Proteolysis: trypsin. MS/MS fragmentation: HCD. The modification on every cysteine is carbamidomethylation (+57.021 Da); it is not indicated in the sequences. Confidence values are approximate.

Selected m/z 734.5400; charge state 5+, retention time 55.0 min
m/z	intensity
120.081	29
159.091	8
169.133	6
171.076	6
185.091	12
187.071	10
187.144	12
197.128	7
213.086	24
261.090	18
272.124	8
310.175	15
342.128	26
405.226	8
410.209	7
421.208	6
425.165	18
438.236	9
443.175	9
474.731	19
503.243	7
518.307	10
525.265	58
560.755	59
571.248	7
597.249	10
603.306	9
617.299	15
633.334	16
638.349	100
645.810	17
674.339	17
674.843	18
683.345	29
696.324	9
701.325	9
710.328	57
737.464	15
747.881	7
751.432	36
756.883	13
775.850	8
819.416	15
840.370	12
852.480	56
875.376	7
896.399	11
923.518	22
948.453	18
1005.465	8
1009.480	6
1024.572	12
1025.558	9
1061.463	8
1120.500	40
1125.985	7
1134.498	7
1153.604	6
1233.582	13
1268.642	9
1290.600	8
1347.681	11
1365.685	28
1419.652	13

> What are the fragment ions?
120.081: immonium F
159.091: immonium W
169.133: a2
185.091: int PN(+0.98)-CO
187.071: int EG
197.128: b2
213.086: int PN(+0.98)
261.090: int EM
310.175: y2
342.128: int PN(+0.98)E
405.226: b4
410.209: b7++
421.208: y3-NH3
438.236: y3
443.175: int PN(+0.98)ET
474.731: b8++
503.243: b9++
518.307: b5
525.265: y4
560.755: b10++
617.299: b11++
633.334: b6
638.349: y5
645.810: b12++
674.339: y12-H2O++
674.843: y12-H2O++ isotope
683.345: y12++
701.325: b13-H2O++
710.328: b13++
747.881: y13-H2O++
751.432: y6
756.883: y13++
775.850: b14++
819.416: b7
840.370: b15++
852.480: y7
923.518: y8
948.453: b8
1005.465: b9
1024.572: y9
1120.500: b10
1153.604: y10
1233.582: b11
1268.642: y11
1290.600: b12
1347.681: y12-H2O
1365.685: y12
1419.652: b13

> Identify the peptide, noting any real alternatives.
PVAHIDWEGDLGEMESTTTSFPN(+0.98)ETATIISQYK
Confidence: almost certain, 99%
Runners-up: -

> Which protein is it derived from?
Nectin-3 (NECTIN3, Q9NQS3), residues 200 to 232.

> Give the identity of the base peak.
That peak, m/z 638.349, is y5: the last 5 residues (ISQYK), charge 1+.

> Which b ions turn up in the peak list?
b2, b4, b5, b6, b7, b8, b9, b10, b11, b12, b13, b14 and b15.

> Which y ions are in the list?
y2, y3, y4, y5, y6, y7, y8, y9, y10, y11, y12 and y13.